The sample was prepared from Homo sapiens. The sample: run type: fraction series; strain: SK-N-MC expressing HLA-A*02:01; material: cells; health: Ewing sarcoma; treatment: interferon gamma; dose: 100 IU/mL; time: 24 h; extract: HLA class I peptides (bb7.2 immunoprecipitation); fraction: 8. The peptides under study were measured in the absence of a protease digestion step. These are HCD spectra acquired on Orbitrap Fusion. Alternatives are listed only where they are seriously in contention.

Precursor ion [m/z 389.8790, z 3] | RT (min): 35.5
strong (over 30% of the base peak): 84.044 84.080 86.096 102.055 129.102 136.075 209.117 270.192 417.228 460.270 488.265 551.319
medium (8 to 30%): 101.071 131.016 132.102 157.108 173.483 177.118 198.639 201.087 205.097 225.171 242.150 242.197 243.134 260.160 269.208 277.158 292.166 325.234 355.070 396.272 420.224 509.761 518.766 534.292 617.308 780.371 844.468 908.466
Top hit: RLM(+15.99)AEYKQL - very strong
Formula: C51H86N14O15S
Calculated monoisotopic mass: 1166.6118 Da
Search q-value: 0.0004
Source protein: Ubiquitin-conjugating enzyme E2 G2 (UBE2G2, P60604)
Protein positions: 8-16
Species: Homo sapiens
Precursor neutral mass: 1166.615 Da
Stretches of unproven order: R1-L2
Explained peaks: 132.10 = y1, 260.16 = y2, 551.32 = y4, 270.19 = b2, 417.23 = b3, 209.12 = b3(2+), 488.27 = b4, 617.31 = b5, 780.37 = b6, 908.47 = b7, 518.77 = b8(2+), 242.15 = y2-H2O, 243.13 = y2-NH3, 534.29 = y4-NH3, 844.47 = b7-CH4SO, 509.76 = b8-H2O(2+), 242.20 = a2, 460.27 = a4, 201.09 = int AE, 292.17 = int YK, 420.22 = int YKQ, 84.04 = imm. E-H2O, 84.08 = imm. K-NH3, 86.10 = imm. L/I, 101.07 = imm. Q, 102.06 = imm. E, 136.08 = imm. Y